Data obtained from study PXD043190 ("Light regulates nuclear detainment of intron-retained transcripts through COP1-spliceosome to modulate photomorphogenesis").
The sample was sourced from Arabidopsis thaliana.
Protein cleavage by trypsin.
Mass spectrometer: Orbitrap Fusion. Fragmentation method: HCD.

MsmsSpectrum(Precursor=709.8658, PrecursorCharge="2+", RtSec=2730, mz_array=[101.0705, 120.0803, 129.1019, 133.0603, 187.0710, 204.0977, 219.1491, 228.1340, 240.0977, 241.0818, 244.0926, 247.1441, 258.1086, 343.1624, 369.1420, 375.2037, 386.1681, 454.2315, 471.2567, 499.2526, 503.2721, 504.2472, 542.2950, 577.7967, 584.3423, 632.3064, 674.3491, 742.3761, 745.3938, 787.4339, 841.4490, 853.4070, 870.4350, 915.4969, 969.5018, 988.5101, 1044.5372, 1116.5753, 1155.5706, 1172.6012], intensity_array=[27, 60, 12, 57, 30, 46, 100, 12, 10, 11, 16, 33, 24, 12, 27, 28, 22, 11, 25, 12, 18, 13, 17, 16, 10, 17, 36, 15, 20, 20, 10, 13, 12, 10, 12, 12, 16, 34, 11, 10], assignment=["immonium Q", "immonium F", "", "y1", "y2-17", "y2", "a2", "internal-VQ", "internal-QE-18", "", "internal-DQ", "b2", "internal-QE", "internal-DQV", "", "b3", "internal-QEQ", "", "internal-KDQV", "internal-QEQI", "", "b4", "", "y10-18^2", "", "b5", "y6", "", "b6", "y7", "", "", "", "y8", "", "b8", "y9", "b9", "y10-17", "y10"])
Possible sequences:
- FVQEQIKDQVAN - near certain, 99%
Modifications: none
Formula: C62H99N17O21
Calculated mass: 1417.7201 Da
Mass error: -2.2 ppm
Bonds covered: 9 of 11
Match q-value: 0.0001
Observed mass: 1417.717 Da
Cleavage: one end was not made by the enzyme
Residues the ladder does not order: F1-V2, K7-D8